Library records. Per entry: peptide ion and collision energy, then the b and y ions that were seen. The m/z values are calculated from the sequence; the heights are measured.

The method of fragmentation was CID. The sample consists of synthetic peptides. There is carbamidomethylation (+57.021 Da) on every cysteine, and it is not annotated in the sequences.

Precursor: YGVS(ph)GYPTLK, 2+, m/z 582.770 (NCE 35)
458.297: 100% y4
678.382: 44% y6
845.380: 40% y7
221.092: 22% b2
472.728: 21% y8 2+
621.361: 15% y5
320.160: 14% b3
707.244: 11% b6
1001.470: 10% y9
361.245: 8% y3
487.159: 7% b4
501.239: 5% y9 2+
544.180: 5% b5
260.197: 4% y2
944.449: 3% y8
905.344: 2% b8
1018.428: 2% b9
339.695: 1% y6 2+

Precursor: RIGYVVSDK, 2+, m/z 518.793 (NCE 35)
688.414: 100% b6
890.473: 95% b8
589.346: 53% b5
349.172: 47% y3
775.446: 47% b7
448.240: 20% y4
262.140: 19% y2
490.277: 14% b4
880.477: 8% y8
767.393: 6% y7
445.740: 5% b8 2+
295.176: 4% b5 2+
547.309: 4% y5
147.113: 3% y1
344.711: 3% b6 2+
440.742: 3% y8 2+
270.192: 1% b2
274.158: 1% y5 2+
327.214: 1% b3
388.227: 1% b7 2+

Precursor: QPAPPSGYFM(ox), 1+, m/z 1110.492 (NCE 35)
814.344: 100% y7
885.381: 22% y8
945.446: 6% b9
533.206: 3% y4
717.291: 3% y6
476.185: 2% y3
798.378: 2% b8
982.434: 1% y9

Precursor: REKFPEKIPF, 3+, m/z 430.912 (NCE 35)
365.710: 100% y6 2+
514.798: 69% b8 2+
376.223: 54% y3
263.139: 38% y2
561.314: 26% b4
281.161: 25% b4 2+
414.246: 23% b3
730.413: 15% y6
458.256: 14% b7 2+
563.324: 8% b9 2+
439.245: 7% y7 2+
633.361: 5% y5
286.151: 4% b2
329.687: 4% b5 2+
504.318: 4% y4
166.086: 3% y1
394.208: 3% b6 2+
787.410: 1% b6

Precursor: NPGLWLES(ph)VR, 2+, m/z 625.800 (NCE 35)
568.288: 100% b5
869.392: 54% y6
520.252: 40% y8 2+
570.228: 24% y4
683.312: 23% y5
382.208: 21% b4
441.186: 20% y3
681.372: 14% b6
810.414: 13% b7
274.187: 11% y2
269.124: 10% b3
982.476: 8% y7
435.199: 6% y6 2+
491.742: 6% y7 2+
1039.497: 6% y8
212.103: 4% b2
977.413: 4% b8
1076.481: 4% b9

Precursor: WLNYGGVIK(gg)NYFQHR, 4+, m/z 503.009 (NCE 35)
610.320: 100% y8 2+
570.622: 75% y13 3+
407.216: 59% y8 3+
608.316: 57% y14 3+
688.365: 54% y10 2+
553.778: 52% y7 2+
440.236: 39% y3
716.876: 34% y11 2+
532.607: 24% y12 3+
459.246: 19% y10 3+
798.408: 19% y12 2+
478.253: 18% y11 3+
432.709: 15% y6 2+
659.854: 15% y9 2+
691.320: 11% b6
300.171: 9% b2
587.305: 8% y4
312.178: 7% y2
369.521: 5% y7 3+
790.388: 5% b7
294.156: 4% y4 2+
375.688: 4% y5 2+
414.214: 4% b3
577.277: 4% b4
630.330: 4% b10 2+
855.429: 4% y13 2+
634.298: 3% b5
711.862: 3% b11 2+
175.119: 2% y1
250.794: 1% y5 3+
750.368: 1% y5
849.425: 1% b13 2+
864.411: 1% y6

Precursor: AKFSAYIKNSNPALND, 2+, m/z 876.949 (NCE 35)
781.424: 100% b7
972.474: 86% y9
1110.594: 69% b10
643.305: 64% y6
753.409: 61% b14 2+
1085.559: 42% y10
1248.622: 39% y11
668.340: 33% b6
696.867: 33% b13 2+
1392.727: 33% b13
730.337: 25% y7
841.431: 22% y15 2+
909.519: 22% b8
505.277: 19% b5
844.380: 19% y8
1406.691: 17% y13
1319.659: 14% y12
1553.759: 14% y14
1023.562: 11% b9
777.383: 8% y14 2+
347.208: 6% b3
434.240: 6% b4
512.285: 6% b9 2+
529.262: 6% y5
660.333: 6% y12 2+
1224.637: 6% b11
612.822: 3% b11 2+
624.815: 3% y11 2+
1321.690: 3% b12

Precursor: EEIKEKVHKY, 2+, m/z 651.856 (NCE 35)
561.319: 100% b9 2+
629.314: 41% b5
522.814: 36% y8 2+
993.536: 16% b8
310.176: 12% y2
674.398: 12% y5
447.235: 11% y3
803.441: 9% y6
931.536: 9% y7
259.092: 7% b2
379.208: 7% b6 2+
587.335: 7% y9 2+
466.272: 5% y7 2+
497.272: 5% b8 2+
546.303: 5% y4
856.477: 4% b7

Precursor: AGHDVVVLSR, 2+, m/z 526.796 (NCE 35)
462.767: 100% y8 2+
787.467: 37% y7
573.372: 32% y5
672.440: 23% y6
474.303: 21% y4
480.220: 18% b5
381.152: 12% b4
375.235: 11% y3
491.277: 11% y9 2+
579.289: 9% b6
266.125: 7% b3
678.357: 6% b7
791.441: 5% b8
262.151: 4% y2
396.224: 3% b8 2+
175.119: 2% y1
878.473: 1% b9